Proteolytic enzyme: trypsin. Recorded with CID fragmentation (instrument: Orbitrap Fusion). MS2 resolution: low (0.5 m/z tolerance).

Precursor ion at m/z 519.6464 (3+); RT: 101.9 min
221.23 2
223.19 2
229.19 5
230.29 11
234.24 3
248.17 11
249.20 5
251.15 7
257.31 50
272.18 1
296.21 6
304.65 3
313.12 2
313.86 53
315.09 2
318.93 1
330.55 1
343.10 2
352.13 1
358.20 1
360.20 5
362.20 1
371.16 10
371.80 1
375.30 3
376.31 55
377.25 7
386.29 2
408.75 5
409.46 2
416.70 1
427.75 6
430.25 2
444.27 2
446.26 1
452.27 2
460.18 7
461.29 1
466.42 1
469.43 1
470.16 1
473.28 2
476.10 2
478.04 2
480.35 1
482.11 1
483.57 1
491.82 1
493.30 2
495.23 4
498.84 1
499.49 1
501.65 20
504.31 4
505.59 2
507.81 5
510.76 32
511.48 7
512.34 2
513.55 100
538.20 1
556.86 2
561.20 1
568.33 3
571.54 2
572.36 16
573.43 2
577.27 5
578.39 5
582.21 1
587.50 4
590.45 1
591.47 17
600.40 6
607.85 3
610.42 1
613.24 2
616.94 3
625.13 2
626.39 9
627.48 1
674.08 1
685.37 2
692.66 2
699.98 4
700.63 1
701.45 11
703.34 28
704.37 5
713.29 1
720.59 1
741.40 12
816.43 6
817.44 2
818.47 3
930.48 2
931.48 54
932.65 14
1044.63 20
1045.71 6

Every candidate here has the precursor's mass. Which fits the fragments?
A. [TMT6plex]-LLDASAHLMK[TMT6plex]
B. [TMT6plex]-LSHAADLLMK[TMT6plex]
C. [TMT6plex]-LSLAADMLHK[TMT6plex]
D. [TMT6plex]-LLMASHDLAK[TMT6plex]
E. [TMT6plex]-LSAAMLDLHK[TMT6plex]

Answer: E
Matched fragment ions of the b and y series: 8 for A, 8 for B, 13 for C, 6 for D and 19 for E.

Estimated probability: 0.99
Marked peaks:
376.31 y1
257.31 y2 2+
626.39 y3
313.86 y3 2+
741.40 y4
427.75 y5 2+
493.30 y6 2+
607.85 y9 2+
572.36 b4
703.34 b5
816.43 b6
408.75 b6 2+
931.48 b7
1044.63 b8
591.47 b9 2+
371.16 y4 2+ or y8-NH3 3+
377.25 y1 M+1
573.43 b4 M+1
627.48 y3 M+1
704.37 b5 M+1
817.44 b6 M+1
932.65 b7 M+1
1045.71 b8 M+1